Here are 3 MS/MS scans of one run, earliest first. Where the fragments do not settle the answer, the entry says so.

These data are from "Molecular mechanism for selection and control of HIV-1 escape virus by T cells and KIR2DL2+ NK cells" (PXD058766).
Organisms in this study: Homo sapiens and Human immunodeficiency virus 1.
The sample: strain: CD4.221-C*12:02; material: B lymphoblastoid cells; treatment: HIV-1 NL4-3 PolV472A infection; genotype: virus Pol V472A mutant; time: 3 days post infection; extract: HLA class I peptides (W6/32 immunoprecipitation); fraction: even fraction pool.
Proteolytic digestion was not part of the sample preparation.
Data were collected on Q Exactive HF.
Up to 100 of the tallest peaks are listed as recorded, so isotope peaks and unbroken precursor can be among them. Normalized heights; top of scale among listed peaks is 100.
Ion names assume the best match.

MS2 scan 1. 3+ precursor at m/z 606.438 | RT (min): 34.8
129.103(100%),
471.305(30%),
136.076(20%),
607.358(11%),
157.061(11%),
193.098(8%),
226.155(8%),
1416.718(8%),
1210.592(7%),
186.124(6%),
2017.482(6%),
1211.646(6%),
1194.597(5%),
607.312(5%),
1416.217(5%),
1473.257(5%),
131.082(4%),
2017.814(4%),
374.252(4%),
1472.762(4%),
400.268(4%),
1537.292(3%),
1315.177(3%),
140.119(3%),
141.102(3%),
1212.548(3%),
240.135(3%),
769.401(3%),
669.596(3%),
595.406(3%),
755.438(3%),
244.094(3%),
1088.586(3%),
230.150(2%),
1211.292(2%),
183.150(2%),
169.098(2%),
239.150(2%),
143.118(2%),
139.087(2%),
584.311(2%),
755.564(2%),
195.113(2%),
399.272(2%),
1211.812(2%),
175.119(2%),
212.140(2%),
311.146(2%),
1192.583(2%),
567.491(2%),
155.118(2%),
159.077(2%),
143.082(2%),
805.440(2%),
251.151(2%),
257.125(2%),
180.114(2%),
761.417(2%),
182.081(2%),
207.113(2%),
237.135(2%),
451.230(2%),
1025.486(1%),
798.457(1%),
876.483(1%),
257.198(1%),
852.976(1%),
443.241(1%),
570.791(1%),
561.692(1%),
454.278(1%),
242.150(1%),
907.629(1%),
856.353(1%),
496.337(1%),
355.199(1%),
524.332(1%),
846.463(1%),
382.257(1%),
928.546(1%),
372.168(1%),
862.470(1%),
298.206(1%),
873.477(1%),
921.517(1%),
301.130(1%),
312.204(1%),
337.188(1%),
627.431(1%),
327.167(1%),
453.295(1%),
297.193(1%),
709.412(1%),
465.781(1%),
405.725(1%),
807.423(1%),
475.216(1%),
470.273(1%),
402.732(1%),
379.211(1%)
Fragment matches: none made
Candidates: none found

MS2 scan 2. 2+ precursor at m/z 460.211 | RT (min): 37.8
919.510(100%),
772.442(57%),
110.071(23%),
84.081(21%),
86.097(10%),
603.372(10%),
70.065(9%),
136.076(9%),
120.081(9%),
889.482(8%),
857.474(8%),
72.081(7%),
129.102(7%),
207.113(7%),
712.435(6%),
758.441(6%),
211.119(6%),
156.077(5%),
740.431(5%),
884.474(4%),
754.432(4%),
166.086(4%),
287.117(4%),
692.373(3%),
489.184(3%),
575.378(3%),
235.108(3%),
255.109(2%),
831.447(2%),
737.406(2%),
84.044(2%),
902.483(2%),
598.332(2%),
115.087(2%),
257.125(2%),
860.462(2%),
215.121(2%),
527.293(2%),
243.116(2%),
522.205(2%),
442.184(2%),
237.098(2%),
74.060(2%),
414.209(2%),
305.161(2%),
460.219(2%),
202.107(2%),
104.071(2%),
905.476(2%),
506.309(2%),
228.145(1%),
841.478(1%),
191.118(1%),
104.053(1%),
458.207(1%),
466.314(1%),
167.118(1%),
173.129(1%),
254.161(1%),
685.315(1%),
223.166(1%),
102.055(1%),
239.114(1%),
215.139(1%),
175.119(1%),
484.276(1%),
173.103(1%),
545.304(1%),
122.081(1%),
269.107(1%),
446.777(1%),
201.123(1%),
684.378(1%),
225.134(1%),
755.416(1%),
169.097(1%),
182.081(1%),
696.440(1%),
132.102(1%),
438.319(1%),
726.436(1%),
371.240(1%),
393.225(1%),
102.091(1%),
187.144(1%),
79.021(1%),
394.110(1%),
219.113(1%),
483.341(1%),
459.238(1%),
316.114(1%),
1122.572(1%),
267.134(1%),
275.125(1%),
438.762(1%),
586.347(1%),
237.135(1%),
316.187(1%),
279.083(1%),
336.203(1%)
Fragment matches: none made
Candidates: none found

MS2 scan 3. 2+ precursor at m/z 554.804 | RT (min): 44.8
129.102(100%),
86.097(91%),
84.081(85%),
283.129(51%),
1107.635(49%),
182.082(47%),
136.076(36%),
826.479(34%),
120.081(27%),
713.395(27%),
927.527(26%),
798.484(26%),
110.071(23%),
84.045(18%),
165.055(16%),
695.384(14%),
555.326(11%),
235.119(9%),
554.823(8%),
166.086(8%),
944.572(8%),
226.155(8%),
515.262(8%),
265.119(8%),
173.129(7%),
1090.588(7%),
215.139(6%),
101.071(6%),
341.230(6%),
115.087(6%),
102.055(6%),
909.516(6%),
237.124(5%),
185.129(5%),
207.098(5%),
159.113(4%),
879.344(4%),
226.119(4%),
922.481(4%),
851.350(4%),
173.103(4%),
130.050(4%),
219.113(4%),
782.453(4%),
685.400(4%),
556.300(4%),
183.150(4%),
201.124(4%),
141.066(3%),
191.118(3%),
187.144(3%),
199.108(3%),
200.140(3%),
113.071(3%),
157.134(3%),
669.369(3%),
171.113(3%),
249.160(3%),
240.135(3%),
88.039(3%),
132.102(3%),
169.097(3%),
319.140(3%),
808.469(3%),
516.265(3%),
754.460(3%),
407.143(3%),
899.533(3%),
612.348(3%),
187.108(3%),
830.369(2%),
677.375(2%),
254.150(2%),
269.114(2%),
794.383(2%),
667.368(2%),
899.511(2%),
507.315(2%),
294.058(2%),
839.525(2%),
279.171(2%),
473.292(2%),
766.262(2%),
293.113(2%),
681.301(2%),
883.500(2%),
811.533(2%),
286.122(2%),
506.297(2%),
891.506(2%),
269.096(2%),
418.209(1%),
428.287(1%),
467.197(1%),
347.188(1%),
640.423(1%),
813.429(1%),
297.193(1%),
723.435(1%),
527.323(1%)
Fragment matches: 86.10 = imm. L/I, 136.08 = imm. Y, 157.13 = a2, 182.08 = y1, 185.13 = b2, 265.12 = y2-H2O, 283.13 = y2, 341.23 = b3, 612.35 = b6, 685.40 = a7, 695.38 = b7-H2O, 713.40 = b7, 798.48 = a8, 808.47 = b8-H2O, 826.48 = b8, 899.53 = a9, 909.52 = b9-H2O, 927.53 = b9
Candidates:
1) LARPSSTITY | secure
Theoretical neutral mass: 1107.5924 Da